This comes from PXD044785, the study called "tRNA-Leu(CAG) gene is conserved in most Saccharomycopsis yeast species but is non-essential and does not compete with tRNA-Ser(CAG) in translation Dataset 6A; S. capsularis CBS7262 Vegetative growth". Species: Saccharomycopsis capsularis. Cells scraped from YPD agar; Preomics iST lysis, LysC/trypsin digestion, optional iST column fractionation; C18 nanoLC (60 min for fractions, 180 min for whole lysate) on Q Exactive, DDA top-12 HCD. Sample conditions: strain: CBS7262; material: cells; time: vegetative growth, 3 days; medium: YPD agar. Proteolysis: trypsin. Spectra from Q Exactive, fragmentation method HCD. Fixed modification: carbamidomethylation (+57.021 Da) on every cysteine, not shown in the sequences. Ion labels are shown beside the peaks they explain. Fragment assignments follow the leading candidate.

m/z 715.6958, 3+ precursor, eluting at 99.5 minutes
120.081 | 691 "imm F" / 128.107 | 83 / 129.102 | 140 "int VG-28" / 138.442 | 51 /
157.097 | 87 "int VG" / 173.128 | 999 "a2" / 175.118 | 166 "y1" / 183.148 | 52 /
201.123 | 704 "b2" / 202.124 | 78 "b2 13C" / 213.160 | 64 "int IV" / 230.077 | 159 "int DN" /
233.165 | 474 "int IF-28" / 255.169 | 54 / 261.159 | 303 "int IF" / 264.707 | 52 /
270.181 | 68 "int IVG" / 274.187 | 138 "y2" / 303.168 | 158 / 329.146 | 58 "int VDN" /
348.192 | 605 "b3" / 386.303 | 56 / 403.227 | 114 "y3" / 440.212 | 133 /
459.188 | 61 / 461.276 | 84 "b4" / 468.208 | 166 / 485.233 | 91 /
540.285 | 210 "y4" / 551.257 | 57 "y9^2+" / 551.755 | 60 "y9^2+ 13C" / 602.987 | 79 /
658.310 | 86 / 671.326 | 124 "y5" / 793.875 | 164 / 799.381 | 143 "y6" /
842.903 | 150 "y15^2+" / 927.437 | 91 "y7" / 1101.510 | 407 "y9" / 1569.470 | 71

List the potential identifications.
SIFIVGVDNVSSQQMHEVR [high]

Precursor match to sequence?
Error -1.3 ppm vs. calculated m/z 715.6968.

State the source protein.
60S acidic ribosomal protein P0 (DASC09_061210, A0AAV5QWH3, Saccharomycopsis crataegensis), residues 24 to 42.